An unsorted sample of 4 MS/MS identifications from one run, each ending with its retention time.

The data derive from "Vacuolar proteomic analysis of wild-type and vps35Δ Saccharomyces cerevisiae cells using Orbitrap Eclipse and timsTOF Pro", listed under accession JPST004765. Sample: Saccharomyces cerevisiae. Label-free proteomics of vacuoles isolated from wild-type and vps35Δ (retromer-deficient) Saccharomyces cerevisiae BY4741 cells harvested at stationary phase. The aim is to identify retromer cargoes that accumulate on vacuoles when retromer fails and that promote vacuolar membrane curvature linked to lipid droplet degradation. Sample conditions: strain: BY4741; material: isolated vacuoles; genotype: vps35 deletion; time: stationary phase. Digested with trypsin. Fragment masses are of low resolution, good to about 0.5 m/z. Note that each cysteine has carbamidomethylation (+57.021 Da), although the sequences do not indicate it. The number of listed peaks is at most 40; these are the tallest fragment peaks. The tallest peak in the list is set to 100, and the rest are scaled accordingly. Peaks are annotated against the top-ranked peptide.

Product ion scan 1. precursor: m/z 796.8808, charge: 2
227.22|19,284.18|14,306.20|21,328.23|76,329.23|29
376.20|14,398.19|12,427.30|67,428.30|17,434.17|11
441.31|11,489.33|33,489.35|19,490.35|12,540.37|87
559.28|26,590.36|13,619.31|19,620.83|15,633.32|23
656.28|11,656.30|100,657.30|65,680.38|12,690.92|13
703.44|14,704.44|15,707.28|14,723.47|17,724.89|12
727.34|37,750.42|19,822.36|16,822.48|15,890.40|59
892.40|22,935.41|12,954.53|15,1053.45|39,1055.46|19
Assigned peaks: [(656.30, "y5"), (540.37, "b5"), (328.23, "b3"), (427.30, "b4"), (890.40, "y7"), (1053.45, "y8"), (727.34, "y6"), (559.28, "y4"), (633.32, "y10^2"), (428.30, "b4 13C"), (703.44, "b6")]
Rank 1: DVLVLYYAPWCGH
Match probability: 99%
Eluted at 24.3 min

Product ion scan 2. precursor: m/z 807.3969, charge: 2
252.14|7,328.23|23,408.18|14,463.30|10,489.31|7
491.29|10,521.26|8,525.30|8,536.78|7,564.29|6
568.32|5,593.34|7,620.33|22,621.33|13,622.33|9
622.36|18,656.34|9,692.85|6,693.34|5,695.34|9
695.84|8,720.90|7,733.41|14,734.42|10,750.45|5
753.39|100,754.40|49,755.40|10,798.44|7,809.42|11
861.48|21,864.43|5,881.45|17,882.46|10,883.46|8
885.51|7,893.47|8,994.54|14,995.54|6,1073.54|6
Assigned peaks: [(753.39, "y7"), (754.40, "y7 13C"), (328.23, "b3"), (620.33, "b5"), (861.48, "b7"), (881.45, "y8"), (994.54, "y9"), (733.41, "b6"), (463.30, "a4"), (491.29, "b4"), (882.46, "y8 13C"), (656.34, "y6"), (525.30, "y5"), (798.44, "precursor-H2O^2"), (995.54, "y9 13C"), (864.43, "y8-NH3")]
Rank 1: LVDYELQPMGSFSK
Match probability: 99%
Eluted at 18.5 min

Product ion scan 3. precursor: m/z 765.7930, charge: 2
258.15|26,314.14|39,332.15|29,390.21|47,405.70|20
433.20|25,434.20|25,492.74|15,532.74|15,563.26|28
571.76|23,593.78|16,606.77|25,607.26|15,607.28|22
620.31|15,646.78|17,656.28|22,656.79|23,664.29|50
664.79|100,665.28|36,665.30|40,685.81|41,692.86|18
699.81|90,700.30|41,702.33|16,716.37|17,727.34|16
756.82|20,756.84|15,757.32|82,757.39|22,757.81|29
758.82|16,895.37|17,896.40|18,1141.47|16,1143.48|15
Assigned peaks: [(664.79, "y12^2"), (699.81, "b13^2"), (664.29, "b12^2"), (390.21, "y4"), (314.14, "b3-H2O"), (332.15, "b3"), (433.20, "b4"), (606.77, "b11^2"), (756.82, "precursor-H2O^2"), (1141.47, "b10"), (620.31, "y6")]
Rank 1: DSETPHEDTEADAN
Match probability: 99%
Eluted at 6.8 min

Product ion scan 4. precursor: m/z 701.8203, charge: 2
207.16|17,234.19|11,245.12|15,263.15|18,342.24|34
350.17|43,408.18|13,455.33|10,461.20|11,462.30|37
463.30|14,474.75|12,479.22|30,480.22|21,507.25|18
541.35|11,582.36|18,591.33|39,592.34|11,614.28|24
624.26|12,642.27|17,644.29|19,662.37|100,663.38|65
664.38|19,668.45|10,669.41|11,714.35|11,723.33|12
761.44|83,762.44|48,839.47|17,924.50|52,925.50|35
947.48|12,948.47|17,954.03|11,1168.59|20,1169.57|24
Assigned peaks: [(662.37, "y6"), (761.44, "y7"), (924.50, "y8"), (762.44, "y7 13C"), (350.17, "b3"), (591.33, "y5"), (462.30, "y4"), (925.50, "y8 13C"), (479.22, "b4"), (1169.57, "b10"), (614.28, "a5"), (1168.59, "y10"), (644.29, "y6-H2O"), (642.27, "b5"), (207.16, "a2"), (463.30, "y4 13C"), (723.33, "b6-H2O"), (624.26, "b5-H2O"), (592.34, "y5 13C"), (234.19, "y2"), (461.20, "b4-H2O")]
Rank 1: SFDEYVAELDSK
Match probability: 99%
Eluted at 17.7 min